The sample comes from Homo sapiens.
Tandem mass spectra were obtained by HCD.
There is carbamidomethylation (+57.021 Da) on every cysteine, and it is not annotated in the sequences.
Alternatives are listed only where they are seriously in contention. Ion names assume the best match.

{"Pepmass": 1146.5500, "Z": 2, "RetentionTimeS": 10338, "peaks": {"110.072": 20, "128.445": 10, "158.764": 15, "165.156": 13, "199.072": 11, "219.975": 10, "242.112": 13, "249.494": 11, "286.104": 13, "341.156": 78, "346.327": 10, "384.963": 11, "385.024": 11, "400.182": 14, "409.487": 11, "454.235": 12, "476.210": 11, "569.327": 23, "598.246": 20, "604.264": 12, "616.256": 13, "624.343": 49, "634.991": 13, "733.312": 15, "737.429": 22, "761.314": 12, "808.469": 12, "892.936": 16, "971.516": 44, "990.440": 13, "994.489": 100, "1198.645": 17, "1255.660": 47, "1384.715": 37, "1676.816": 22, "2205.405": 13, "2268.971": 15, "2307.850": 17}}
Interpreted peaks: y3 341.156 | y4 454.235 | y6 624.343 | y7 737.429 | y8 808.469 | y9 971.516 | y12 1198.645 | y13 1255.660 | y14 1384.715 | y20²⁺ 994.489 | b7 616.256 | b2-H2O 199.072 | b3-H2O 286.104 | b7-H2O 598.246 | b8-H2O 761.314 | int SPG 242.112 | int PGSAY 476.210 | Imm-H 110.072
Top candidate: DTSPGSAYQEGGGLYALGLIHAN with an M+1 precursor (confidence 0.90)
Modified residues: none; Elemental formula: C100H151N27O35; Theoretical neutral mass: 2290.0866 Da; Matched intensity: 66%; Species: Homo sapiens